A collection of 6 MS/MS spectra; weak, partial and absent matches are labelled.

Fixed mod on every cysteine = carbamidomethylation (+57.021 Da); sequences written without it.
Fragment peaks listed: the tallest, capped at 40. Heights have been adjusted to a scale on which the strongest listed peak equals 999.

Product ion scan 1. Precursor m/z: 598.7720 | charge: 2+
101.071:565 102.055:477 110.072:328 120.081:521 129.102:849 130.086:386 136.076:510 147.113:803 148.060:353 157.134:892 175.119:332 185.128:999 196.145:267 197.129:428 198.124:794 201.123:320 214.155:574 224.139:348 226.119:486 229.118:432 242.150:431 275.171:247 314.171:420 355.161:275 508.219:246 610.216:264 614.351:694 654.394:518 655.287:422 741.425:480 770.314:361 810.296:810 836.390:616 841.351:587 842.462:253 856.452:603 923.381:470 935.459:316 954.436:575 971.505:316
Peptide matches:
1. LAELEEALQK, carrying an iron(III) ion in place of three protons (+52.911 Da) at an undetermined site, probability 0.40
Neutral mass: 1195.529 Da
Peak assignments: y1 147.113 | y2 275.171 | b2 185.128 | y1-H2O 129.102 | y1-NH3 130.086 | a2 157.134 | Q immonium 101.071 | E immonium 102.055

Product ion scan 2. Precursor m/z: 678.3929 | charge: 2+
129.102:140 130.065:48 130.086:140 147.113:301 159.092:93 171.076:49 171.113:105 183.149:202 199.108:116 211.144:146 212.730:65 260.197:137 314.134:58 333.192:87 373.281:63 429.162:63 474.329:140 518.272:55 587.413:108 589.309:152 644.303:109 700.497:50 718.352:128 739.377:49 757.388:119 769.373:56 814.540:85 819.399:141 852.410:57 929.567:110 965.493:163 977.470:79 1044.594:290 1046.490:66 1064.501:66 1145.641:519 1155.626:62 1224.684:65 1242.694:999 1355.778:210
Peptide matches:
1. LPTDDNLLTLIK, probability 0.75
Neutral mass: 1354.771 Da
Peak assignments: y1 147.113 | y2 260.197 | y3 373.281 | y4 474.329 | y5 587.413 | y6 700.497 | y7 814.540 | y8 929.567 | y9 1044.594 | y10 1145.641 | y11 1242.694 | b2 211.144 | b7 769.373 | y1-H2O 129.102 | y1-NH3 130.086 | y11-H2O 1224.684 | b9-H2O 965.493 | a2 183.149 | prec 1355.778 | internal PT-CO 171.113 | internal PT 199.108 | internal PTD 314.134 | internal PTDD 429.162

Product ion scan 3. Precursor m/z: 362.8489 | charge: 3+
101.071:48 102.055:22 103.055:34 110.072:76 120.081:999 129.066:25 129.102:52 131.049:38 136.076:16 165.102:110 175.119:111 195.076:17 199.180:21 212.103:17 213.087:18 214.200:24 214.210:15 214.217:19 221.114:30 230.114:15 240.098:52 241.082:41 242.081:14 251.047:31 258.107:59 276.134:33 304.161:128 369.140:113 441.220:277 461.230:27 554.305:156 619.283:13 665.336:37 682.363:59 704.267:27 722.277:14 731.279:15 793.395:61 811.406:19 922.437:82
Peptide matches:
1. FQEQIHER, probability 0.99
Modified residues: none
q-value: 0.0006
Neutral mass: 1085.525 Da
Peak assignments: y1 175.119 | y2 304.161 | y3 441.220 | y3^2+ 221.114 | y4 554.305 | y5 682.363 | y6 811.406 | b2 276.134 | y5-NH3 665.336 | y6-H2O 793.395 | y7-NH3 922.437 | y7-H2O^2+ 461.230 | internal QE-CO 230.114 | internal QE-H2O 240.098 | internal QE 258.107 | Q immonium 101.071 | E immonium 102.055 | H immonium 110.072 | F immonium 120.081

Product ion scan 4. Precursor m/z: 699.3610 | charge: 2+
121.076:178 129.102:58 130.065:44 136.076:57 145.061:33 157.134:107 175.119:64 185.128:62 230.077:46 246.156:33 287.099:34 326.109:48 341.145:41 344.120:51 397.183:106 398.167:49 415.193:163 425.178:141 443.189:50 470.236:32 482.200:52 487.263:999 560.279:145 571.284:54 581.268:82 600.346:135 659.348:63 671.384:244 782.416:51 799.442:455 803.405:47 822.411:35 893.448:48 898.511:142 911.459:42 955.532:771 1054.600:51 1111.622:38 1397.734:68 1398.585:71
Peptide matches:
1. GGN(+0.98)GGVGVQAIPAGSR, probability 0.95
Modified residues: deamidation on N3
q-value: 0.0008
Neutral mass: 1396.707 Da
Peak assignments: y1 175.119 | y5 487.263 | y6 600.346 | y7 671.384 | y8 799.442 | y9 898.511 | y10 955.532 | y11 1054.600 | y12 1111.622 | b3 230.077 | b4 287.099 | b5 344.120 | b6 443.189 | b11 911.459 | y5-NH3 470.236 | y8-NH3 782.416 | b5-H2O 326.109 | b6-H2O 425.178 | b7-H2O 482.200 | b8-H2O 581.268 | b11-H2O 893.448 | a6 415.193 | internal GS 145.061 | internal AI-CO 157.134 | internal AI 185.128

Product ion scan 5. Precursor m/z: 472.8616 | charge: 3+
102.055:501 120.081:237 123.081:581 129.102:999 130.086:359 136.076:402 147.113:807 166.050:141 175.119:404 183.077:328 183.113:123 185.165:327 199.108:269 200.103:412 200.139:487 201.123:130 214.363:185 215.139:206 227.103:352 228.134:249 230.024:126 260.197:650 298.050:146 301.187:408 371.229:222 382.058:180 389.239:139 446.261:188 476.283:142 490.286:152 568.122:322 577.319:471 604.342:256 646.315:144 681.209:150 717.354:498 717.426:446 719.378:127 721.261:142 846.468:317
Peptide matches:
1. AQEESLESTEIK plus an iron(III) ion in place of three protons (+52.911 Da), site not determined, probability 0.90
Neutral mass: 1415.563 Da
Peak assignments: y1 147.113 | y2 260.197 | y3 389.239 | y4 490.286 | y5 577.319 | b2 200.103 | b3 382.058 | y1-H2O 129.102 | y1-NH3 130.086 | y3-H2O 371.229 | b2-NH3 183.077 | E immonium 102.055

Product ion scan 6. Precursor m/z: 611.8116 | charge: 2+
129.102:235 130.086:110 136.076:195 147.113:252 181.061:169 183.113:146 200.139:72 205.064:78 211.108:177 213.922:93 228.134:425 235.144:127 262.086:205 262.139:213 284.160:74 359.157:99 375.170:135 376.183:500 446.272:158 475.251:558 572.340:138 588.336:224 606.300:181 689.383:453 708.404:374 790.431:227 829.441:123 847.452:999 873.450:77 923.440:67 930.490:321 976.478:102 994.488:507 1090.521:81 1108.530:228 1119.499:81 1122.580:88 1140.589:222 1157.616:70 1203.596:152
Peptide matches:
1. INM(+15.99)GTTIVNDK as its M+1 isotope, probability 0.99
Modified residues: oxidation on M3
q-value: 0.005
Neutral mass: 1221.609 Da (M+1 peak)
Peak assignments: y1 147.113 | y2 262.139 | y3 376.183 | y4 475.251 | y5 588.336 | y6 689.383 | y7 790.431 | y8 847.452 | y9 994.488 | y10 1108.530 | b2 228.134 | b3 375.170 | y1-H2O 129.102 | y1-NH3 130.086 | y3-NH3 359.157 | y8-H2O 829.441 | y9-CH4SO 930.490 | y9-H2O 976.478 | y10-H2O 1090.521 | b2-NH3 211.108 | a2 200.139 | internal M(+15.99)G 205.064 | internal NM(+15.99) 262.086

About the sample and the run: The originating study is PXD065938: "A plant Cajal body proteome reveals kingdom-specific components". Derived from Nicotiana benthamiana. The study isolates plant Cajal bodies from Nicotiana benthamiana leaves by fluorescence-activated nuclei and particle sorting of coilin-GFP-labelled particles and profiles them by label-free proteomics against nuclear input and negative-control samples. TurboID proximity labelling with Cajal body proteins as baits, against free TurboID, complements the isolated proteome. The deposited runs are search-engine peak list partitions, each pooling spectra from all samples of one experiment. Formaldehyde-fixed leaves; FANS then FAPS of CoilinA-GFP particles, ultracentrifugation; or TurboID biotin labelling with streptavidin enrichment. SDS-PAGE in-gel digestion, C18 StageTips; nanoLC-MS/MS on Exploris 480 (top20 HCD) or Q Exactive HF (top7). Peptides were generated by digestion with trypsin. Fragments with a clear isotope pattern were recalculated as singly charged ions.